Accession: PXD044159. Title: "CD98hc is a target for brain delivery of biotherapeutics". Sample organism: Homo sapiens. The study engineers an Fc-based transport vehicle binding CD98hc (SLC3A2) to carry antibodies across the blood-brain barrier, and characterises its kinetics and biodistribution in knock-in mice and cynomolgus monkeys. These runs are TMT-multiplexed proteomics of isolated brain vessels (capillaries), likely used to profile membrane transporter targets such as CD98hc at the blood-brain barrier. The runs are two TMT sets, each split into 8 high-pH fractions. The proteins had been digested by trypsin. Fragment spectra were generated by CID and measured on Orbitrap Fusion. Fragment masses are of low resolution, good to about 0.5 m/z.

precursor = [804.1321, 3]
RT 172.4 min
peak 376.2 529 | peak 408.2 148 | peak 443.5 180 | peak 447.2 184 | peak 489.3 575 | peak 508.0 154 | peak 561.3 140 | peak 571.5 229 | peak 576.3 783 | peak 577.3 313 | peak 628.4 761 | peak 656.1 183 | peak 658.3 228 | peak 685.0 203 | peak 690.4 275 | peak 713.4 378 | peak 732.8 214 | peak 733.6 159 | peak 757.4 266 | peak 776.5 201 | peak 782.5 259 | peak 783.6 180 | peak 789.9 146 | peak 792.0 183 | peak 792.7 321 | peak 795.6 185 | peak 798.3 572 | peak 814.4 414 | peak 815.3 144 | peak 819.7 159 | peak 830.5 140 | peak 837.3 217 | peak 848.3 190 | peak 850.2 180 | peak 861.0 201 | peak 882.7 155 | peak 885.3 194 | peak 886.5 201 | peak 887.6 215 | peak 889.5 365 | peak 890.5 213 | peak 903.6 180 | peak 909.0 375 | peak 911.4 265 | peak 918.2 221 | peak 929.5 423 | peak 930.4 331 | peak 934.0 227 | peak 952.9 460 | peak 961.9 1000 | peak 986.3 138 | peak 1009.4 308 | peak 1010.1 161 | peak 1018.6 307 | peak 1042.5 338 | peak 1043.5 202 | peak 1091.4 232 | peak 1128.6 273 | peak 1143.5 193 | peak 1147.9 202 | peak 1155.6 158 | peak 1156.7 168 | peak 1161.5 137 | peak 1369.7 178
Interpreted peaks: 376.2 [y1], 489.3 [y2], 576.3 [y3], 713.4 [y4], 929.5 [y6], 1042.5 [y7], 1155.6 [y8], 986.3 [y16++], 658.3 [b4], 757.4 [b5], 885.3 [b7], 628.4 [b10++], 685.0 [b11++], 918.2 [b15++], 961.9 [b16++], 1018.6 [b17++], 909.0 [b15-H2O++], 789.9 [b13-H2O++ or y12-H2O++], 814.4 [y5 or b6], 798.3 [p-H2O+++], 577.3 [y3 13C], 1043.5 [y7 13C]
First choice: (tmt)-PISMVGAEQLLLDTHSLK(tmt)
Posterior probability: 99%
PTMs: a TMT 6/10/11-plex tag on the N-terminus and a TMT 6/10/11-plex tag on K18
Elemental formula: C102[13C]8H186N24[15N]2O31S
Monoisotopic mass: 2409.3707 Da
Share of listed intensity explained: 49%
Bonds covered: 11 of 17
Protein match: Vacuolar protein sorting-associated protein 53 homolog (VPS53, Q5VIR6)
Protein positions: 687-704
Species: Homo sapiens
Observed mass: 2409.374 Da
Order taken from the database: P1-I2, S3-M4, G6-A7, E8-L10, D13-T14